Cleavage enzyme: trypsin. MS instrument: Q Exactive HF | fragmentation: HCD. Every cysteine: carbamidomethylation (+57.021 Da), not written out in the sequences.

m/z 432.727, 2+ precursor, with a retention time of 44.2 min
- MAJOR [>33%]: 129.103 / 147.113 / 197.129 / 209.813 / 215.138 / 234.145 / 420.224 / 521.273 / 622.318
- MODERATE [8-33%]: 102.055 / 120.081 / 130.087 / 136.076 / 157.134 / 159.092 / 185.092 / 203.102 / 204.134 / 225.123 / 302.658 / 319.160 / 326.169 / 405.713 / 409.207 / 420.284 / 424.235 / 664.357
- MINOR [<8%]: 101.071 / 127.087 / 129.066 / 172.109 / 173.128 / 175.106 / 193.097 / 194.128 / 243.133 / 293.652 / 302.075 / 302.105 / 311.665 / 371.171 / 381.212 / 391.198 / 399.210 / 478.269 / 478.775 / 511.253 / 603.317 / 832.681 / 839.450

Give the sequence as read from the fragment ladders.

The neutral mass of the precursor (m/z 432.727, 2+) is 863.439 Da.

y series, reading in from the C-terminus, initial value water plus a proton (19.018):
y1 147.113: +128.095 = K
y2 234.145: +87.032 = S
y3 420.224: +186.079 = W
y4 521.273: +101.049 = T
y5 622.318: +101.045 = T
Remainder from the last y ion to MH+: 242.13 = a gap consistent with E + L/I, or K + N

What the steps support is (242.13 Da)TTWSK; they leave the rest open.

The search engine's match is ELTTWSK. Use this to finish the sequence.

The gap of 242.13 is EL, calculated 242.127.
The peptide's calculated mass is 863.439 Da.

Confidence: confident, 99%
Fragment matches:
- a1, 102.055
- y1-H2O, 129.103
- y1-NH3, 130.087
- y1, 147.113
- immonium W, 159.092
- internal-TT-CO, 175.106
- internal-TT-H2O, 185.092
- internal-TT, 203.102
- a2, 215.138
- b2-H2O, 225.123
- y2, 234.145
- b2, 243.133
- y5-H2O 2+, 302.658
- y5 2+, 311.665
- b3-H2O, 326.169
- y3, 420.224
- y4, 521.273
- y5, 622.318